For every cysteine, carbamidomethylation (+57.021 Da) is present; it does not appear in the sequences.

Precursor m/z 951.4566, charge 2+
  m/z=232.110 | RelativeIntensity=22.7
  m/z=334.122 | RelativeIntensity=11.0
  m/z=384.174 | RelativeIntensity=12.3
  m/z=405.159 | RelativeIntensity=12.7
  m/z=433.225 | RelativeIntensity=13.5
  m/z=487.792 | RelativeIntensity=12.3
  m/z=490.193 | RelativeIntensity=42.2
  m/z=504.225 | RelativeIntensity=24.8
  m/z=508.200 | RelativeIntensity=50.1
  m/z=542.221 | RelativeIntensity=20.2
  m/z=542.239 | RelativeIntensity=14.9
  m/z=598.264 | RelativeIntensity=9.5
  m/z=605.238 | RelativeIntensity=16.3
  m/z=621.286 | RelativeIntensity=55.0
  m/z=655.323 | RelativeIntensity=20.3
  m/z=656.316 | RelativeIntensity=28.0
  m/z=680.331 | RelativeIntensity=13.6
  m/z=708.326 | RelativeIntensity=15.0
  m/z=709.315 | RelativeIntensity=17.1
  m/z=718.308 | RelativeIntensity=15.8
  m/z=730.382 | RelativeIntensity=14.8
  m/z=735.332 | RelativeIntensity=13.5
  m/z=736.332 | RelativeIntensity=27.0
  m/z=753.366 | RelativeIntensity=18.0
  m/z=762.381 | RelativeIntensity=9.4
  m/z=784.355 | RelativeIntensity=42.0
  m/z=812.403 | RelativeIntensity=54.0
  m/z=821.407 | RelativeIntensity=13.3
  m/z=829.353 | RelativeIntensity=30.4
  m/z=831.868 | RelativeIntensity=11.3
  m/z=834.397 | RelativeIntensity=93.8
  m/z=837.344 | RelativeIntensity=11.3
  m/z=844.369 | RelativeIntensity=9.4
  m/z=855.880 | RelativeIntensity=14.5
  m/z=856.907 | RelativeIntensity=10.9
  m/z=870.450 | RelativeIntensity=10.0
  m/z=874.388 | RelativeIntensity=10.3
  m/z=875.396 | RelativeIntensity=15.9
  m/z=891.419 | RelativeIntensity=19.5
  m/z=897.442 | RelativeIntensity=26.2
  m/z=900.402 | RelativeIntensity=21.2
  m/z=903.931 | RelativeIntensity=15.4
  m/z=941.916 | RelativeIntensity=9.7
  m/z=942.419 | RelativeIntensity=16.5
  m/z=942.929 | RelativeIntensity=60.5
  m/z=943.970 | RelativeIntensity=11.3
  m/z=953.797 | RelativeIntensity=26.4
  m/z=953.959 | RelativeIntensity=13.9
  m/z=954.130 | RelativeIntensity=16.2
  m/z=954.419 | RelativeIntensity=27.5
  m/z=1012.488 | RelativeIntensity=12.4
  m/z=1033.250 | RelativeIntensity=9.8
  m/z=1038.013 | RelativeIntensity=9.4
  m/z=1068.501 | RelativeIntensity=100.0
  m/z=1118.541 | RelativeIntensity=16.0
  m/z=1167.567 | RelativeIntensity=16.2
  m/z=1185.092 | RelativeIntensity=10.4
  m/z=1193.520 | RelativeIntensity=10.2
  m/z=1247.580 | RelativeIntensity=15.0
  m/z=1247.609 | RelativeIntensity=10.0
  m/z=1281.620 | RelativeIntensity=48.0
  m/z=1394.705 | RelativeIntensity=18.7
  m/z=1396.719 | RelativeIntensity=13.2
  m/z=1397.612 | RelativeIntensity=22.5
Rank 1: DYTQINVGNLELSANHN
Probability correct: 0.99
Other candidates: none close
Mods: none
Chemical formula: C80H124N24O30
Calculated monoisotopic mass: 1900.8915 Da
Mass error: +3.7 ppm
Species: Homo sapiens
Observed mass: 1900.899 Da
Stretches of unproven order: D1-Y2, T3-Q4, S13-N17
Fragment annotation: b4-H2O (490.19) | b4 (508.20) | y5 (542.24) | b5 (621.29) | y6 (655.32) | b6-NH3 (718.31) | b6 (735.33) | y14-NH3 2+ (753.37) | y7 (784.36) | y15 2+ (812.40) | b7 (834.40) | b8-NH3 (874.39) | b8 (891.42) | y8 (897.44) | prec-NH3 2+ (942.93) | y10 (1068.50) | b10 (1118.54) | y11 (1167.57) | b11 (1247.58) | y12 (1281.62) | y13 (1394.71)

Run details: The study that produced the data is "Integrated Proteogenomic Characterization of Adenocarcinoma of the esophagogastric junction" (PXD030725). Sample organism: Homo sapiens. Tissue ground under liquid nitrogen, lysed, TCA precipitated, trypsin digested; phosphopeptides enriched by IMAC; nanoElute reversed-phase gradient, timsTOF Pro in PASEF mode. Sample details: material: esophagogastric junction tissue. Digestion enzyme: trypsin.